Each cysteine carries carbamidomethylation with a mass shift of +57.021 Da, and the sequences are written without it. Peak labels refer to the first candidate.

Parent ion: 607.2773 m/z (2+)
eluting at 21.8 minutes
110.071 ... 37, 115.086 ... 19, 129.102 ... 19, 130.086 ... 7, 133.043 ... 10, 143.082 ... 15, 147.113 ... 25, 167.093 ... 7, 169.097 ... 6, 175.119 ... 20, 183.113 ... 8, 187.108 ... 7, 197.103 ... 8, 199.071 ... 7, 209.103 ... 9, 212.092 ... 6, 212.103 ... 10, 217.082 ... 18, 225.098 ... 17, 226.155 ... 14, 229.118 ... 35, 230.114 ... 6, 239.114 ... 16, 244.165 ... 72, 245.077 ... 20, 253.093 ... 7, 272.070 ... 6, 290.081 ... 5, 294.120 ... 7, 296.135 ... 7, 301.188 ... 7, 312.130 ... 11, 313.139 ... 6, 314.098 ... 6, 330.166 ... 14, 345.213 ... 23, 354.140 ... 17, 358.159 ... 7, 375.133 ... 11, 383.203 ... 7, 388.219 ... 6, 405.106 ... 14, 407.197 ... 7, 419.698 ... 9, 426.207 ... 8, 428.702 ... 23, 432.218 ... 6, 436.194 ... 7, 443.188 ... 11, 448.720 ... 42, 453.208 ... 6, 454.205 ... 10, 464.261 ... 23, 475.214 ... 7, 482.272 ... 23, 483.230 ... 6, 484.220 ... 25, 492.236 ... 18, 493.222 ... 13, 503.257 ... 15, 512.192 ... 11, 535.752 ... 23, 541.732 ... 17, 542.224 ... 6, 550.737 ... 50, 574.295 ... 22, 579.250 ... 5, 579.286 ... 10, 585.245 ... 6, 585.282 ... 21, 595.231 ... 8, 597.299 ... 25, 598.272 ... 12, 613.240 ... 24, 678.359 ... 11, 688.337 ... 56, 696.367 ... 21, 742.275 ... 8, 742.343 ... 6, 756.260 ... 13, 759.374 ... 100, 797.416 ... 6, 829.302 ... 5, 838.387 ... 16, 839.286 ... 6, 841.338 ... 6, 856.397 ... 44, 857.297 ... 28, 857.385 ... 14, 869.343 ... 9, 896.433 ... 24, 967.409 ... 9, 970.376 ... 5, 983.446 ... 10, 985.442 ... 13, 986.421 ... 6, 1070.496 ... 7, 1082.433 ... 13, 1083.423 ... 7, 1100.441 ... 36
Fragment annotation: 147.113 (y1 +K), 244.165 (y2 +P), 345.213 (y3 +T), 482.272 (y4 +H), 597.299 (y5 +D), 696.367 (y6 +V), 856.397 (y7 +C), 428.702 (y7++), 985.442 (y8 +E), 493.222 (y8++), 550.737 (y9++ +N(deam)), 229.118 (b2 +LN(deam)), 358.159 (b3 +E), 869.343 (b7), 129.102 (y1-H2O), 130.086 (y1-NH3), 226.155 (y2-H2O), 464.261 (y4-H2O), 579.286 (y5-H2O), 678.359 (y6-H2O), 838.387 (y7-H2O), 419.698 (y7-H2O++), 484.220 (y8-H2O++), 541.732 (y9-H2O++), 542.224 (y9-NH3++), 212.092 (b2-NH3), 330.166 (a3), 598.272 (precursor-H2O++), 354.140 (internal-DHT), 375.133 (internal-CVD), 405.106 (internal-N(deam)EC), 453.208 (internal-VDHT), 512.192 (internal-CVDH), 110.071 (imm H), 133.043 (imm C(cam))
Plausible peptides:
1) LN(deam)ECVDHTPK [99%]
PTMs: deamidation on N2 | Precursor error: -3.7 ppm | Bonds covered: 9 of 9 | Taxon: Homo sapiens

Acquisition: The origin of the sample is Homo sapiens. Enzymatic digestion was performed using trypsin. Precursor fragmentation: HCD.